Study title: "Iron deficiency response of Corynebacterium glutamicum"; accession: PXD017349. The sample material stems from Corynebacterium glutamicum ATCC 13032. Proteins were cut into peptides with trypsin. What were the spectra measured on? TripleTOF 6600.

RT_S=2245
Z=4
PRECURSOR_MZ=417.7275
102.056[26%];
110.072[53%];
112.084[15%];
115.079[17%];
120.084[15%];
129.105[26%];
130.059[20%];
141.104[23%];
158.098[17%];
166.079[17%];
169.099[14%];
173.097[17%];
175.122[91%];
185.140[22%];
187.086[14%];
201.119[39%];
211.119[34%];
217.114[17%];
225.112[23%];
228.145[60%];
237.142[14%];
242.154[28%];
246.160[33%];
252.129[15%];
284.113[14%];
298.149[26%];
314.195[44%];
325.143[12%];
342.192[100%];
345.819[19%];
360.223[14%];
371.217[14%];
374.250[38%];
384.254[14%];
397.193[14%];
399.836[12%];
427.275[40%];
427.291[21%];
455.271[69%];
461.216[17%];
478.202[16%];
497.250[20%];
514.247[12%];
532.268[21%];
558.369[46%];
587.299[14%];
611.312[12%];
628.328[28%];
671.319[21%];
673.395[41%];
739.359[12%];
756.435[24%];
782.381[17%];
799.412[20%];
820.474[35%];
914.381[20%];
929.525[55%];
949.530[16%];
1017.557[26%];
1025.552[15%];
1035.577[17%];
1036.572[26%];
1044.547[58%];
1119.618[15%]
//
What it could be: {"VPAEVHSQFDALKAR": "firm"}
Mods: none
Chemical formula: C74H118N22O22
Calculated mass: 1666.8791 Da
Error: +1.1 ppm
Backbone bonds with an ion: 7 of 14
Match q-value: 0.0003
Neutral mass: 1666.881 Da
Order not fixed by the main ion series: V1-H6, S7-Q8, A11-L12
Explained peaks: 102.056 (E immonium), 110.072 (H immonium), 120.084 (F immonium), 175.122 (y1), 228.145 (y2-H2O), 246.160 (y2), 374.250 (y3), 558.369 (y5), 673.395 (y6), 820.474 (y7), 1017.557 (y9-H2O), 1035.577 (y9)